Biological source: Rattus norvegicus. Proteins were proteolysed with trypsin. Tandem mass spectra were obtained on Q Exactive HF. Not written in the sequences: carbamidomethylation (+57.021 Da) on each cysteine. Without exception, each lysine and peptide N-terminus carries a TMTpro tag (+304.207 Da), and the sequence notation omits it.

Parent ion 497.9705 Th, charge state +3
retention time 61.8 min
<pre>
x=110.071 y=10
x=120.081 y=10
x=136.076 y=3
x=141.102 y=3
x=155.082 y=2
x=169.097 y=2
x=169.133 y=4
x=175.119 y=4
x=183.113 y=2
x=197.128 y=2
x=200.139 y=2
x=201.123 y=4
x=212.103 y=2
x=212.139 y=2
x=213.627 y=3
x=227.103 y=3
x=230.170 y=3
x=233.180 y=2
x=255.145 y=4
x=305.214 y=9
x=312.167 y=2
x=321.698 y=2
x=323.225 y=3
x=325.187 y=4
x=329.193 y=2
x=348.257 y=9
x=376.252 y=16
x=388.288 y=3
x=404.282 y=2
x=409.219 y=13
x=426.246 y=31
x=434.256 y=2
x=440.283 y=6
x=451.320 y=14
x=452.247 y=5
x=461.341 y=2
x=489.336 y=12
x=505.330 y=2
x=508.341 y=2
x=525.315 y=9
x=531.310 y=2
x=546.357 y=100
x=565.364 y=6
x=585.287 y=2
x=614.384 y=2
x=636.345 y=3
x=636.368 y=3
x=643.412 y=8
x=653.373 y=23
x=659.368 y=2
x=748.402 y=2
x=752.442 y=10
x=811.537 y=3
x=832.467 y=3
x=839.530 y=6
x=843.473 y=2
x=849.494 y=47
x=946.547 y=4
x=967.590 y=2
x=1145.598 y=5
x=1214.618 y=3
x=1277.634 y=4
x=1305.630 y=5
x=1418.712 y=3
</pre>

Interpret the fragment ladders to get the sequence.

Charge 3+ and m/z 497.9705 put the neutral mass of the precursor at 1490.890 Da.

y-ion ladder, read starting at the C-terminus, from H2O plus a proton (19.018):
y1 175.119: +156.101 = R
y3 329.193: +154.074 = possibly G + P
y4 426.246: +97.053 = P
y5 525.315: +99.069 = V
y6 653.373: +128.058 = Q
y7 752.442: +99.069 = V
y8 849.494: +97.052 = P
y9 946.547: +97.053 = P
The gap from the last y ion to the whole peptide (MH+) is 545.35, which corresponds to possibly L/I + Q, after taking off the terminal +304.21

With a proton (1.007) as the starting point, the b ladder from the N-terminus reads:
b1 376.252: +375.245 = A with the terminal +304.21
b2 489.336: +113.084 = L/I
b3 546.357: +57.021 = G
b4 643.412: +97.055 = P
b6 839.530: +196.118 = possibly P + V
b7 967.590: +128.060 = Q

The steps fix ALGPPVQVP(154.074 Da)R, where a mass stands for residues that they leave open. L = Leu or Ile.

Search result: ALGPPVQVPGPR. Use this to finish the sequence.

154.074: GP, 154.074 by calculation
Calculated mass 1490.889 Da; observed 1490.890 Da.

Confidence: 99%
Ion assignments: 175.119 -> y1 +R, 329.193 -> y3 +GP, 426.246 -> y4 +P, 213.627 -> y4(2+), 525.315 -> y5 +V, 653.373 -> y6 +Q, 752.442 -> y7 +V, 849.494 -> y8 +P, 946.547 -> y9 +P, 376.252 -> b1 +A, 489.336 -> b2 +L, 546.357 -> b3 +G, 643.412 -> b4 +P, 839.530 -> b6 +PV, 967.590 -> b7 +Q, 255.145 -> y2-NH3, 312.167 -> y3-NH3, 409.219 -> y4-NH3, 636.345 -> y6-NH3, 832.467 -> y8-NH3, 348.257 -> a1, 461.341 -> a2, 811.537 -> a6, 155.082 -> internal-GP, 169.133 -> internal-PV-CO, 197.128 -> internal-PV, 325.187 -> internal-PVQ, 305.214 -> whole tag